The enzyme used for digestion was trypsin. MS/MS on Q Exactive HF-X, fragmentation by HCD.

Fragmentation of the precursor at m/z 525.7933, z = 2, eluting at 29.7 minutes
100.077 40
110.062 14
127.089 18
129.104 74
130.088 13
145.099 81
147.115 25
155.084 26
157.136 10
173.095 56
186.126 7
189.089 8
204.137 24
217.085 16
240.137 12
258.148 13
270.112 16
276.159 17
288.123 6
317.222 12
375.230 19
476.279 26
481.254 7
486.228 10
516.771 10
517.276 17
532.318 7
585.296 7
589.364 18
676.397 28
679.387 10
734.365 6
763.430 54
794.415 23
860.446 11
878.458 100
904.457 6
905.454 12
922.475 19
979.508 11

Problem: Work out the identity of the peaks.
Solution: y1 +K at 147.12, y2 +G at 204.14, y3 +L at 317.22, y5 +SQ at 532.32, y6 +F at 679.39, y7 +D at 794.42, y8 +Q at 922.48, b8 at 904.46, y1-18 at 129.10, y1-17 at 130.09, y2-18 at 186.13, y5-17(2+) at 258.15, y8-17 at 905.45, b2-17 at 240.14, precursor-17(2+) at 517.28

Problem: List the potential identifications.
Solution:
1) KQDFSQLGK (prob. 0.90)
Probable second peptide in the scan: ATDSSLTVEK/2 at m/z 525.78, with b2 at 173.10, y2 at 276.16, b3 at 288.12, y3 at 375.23, y4 at 476.28, y5 at 589.36, y6 at 676.40, y7 at 763.43, y8 at 878.46, y9 at 979.51